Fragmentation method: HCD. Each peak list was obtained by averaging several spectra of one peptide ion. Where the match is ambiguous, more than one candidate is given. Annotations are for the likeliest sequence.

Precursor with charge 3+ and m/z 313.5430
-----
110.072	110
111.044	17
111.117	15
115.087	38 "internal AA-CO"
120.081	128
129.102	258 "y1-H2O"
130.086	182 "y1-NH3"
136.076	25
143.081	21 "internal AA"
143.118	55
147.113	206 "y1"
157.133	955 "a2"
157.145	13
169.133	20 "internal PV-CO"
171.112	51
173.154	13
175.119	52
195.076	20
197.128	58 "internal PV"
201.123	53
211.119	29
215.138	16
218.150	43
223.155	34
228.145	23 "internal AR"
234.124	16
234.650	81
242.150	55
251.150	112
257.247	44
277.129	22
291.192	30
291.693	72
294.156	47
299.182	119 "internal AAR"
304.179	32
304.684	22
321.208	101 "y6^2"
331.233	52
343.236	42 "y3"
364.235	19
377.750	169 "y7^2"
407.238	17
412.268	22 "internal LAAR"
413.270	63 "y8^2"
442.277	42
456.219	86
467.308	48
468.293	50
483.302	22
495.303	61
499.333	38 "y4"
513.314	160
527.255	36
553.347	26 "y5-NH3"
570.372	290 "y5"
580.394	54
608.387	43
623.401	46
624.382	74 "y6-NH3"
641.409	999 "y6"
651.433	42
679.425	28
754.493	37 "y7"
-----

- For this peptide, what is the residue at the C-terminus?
  K, lysine.

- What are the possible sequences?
  IALAARPVK
Estimated confidence: 99%